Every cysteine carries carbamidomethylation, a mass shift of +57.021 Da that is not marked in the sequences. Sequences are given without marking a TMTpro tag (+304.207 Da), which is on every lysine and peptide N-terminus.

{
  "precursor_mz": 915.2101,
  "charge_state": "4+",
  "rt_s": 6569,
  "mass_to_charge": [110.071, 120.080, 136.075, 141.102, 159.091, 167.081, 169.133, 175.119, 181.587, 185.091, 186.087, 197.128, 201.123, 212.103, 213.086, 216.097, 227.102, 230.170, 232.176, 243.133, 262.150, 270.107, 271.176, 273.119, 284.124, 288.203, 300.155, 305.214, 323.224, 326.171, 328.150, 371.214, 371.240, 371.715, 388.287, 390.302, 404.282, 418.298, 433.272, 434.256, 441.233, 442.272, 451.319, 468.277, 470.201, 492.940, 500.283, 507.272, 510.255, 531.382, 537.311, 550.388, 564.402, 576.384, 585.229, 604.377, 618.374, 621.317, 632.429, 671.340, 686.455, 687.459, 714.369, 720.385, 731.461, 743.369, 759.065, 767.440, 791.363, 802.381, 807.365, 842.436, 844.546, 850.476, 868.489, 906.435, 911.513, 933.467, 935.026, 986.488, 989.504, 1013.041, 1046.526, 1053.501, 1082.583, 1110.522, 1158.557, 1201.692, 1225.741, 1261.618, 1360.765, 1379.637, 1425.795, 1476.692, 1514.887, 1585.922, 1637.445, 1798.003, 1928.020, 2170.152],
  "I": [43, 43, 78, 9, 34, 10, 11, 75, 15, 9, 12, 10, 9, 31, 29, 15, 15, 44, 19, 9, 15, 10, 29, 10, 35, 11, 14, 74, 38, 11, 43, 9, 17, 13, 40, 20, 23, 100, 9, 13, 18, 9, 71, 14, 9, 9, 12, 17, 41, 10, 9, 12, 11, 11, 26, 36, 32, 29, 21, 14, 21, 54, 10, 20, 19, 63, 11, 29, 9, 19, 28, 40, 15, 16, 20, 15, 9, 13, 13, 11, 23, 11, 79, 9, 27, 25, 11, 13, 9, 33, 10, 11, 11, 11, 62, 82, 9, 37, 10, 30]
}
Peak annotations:
y1 +R 175.119
y2 +I 288.203
y6 807.365
y7 +V 906.435
y8 +F 1053.501
y9 +G 1110.522
b1 +L 418.298
b2 +W 604.377
b3 +Y 767.440
b4 +T 868.489
b6 +VD 1082.583
b7 +K 1514.887
b8 +A 1585.922
b10 +PD 1798.003
b11^2 +A 935.026
b13 +WD 2170.152
y2-17 271.176
y3-64 371.240
y4-64 500.283
y6-64 743.369
y7-64 842.436
y8-64 989.504
y9-64 1046.526
y11-64 1261.618
b4-18 850.476
a1 390.302
a2 576.384
internal SQG 273.119
internal APD 284.124
internal PDAW 470.201
internal PDAWD 585.229
immonium F 120.080
immonium Y 136.075
immonium W 159.091
cleaved tag 305.214
Best hit: LWYTVDKAPDAWDYSQGFVNEEM(ox)IR - 99%
Modified residues: oxidation on M23
Elemental formula: C155[13C]14H247N35[15N]4O49S
Calculated monoisotopic mass: 3656.8107 Da
Error: +0.2 ppm
Bond coverage: 16 of 24
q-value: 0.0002
Protein: NADH-cytochrome b5 reductase 3 (Cyb5r3, Q9DCN2)
Protein positions: 235-259
Organism: Mus musculus
Measured neutral mass: 3656.811 Da
Residues whose order the peaks leave open: V5-D6, P9-D10, W12-D13, Y14-Q16, N20-M23

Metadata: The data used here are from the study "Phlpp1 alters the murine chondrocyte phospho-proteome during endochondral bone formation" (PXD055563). Sample species: Mus musculus. The sample: material: chondrocytes; extract: total protein (unenriched); fraction: 10. For digestion, trypsin was used. The instrument was Orbitrap Fusion Lumos.